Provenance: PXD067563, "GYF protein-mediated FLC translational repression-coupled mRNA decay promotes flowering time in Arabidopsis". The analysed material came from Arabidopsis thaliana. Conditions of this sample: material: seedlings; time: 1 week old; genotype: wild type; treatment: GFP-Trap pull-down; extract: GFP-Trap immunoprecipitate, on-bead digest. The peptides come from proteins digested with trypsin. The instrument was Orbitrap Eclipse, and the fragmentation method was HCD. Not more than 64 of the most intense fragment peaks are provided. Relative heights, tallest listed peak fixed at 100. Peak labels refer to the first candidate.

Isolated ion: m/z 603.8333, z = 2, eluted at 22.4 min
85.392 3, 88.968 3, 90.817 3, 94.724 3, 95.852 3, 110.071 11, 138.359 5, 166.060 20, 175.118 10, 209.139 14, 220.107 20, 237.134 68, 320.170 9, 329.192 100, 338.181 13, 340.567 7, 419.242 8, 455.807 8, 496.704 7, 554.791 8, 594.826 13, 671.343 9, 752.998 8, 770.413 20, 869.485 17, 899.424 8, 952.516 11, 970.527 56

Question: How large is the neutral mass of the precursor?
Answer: Result 1205.652 Da; calc: (m/z − 1.00728) × 2.

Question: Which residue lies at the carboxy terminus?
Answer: It is arginine (R).

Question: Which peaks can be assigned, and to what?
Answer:
  175.118 y1 +R
  329.192 y3 +PG
  671.343 y6 +LND
  770.413 y7 +V
  869.485 y8 +V
  970.527 y9 +T
  237.134 b2 +VH
  338.181 b3 +T
  952.516 y9-H2O
  320.170 b3-H2O
  419.242 b4-H2O
  209.139 a2
  594.826 precursor-H2O++
  110.071 Imm-H

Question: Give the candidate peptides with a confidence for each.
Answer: VHTVVLNDPGR [confident, 99%]

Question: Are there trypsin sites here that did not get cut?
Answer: No site was missed.

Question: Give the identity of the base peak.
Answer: Peak at m/z 329.192, assigned y3: the last 3 residues (PGR), charge 1+.

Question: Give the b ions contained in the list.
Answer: b2 and b3.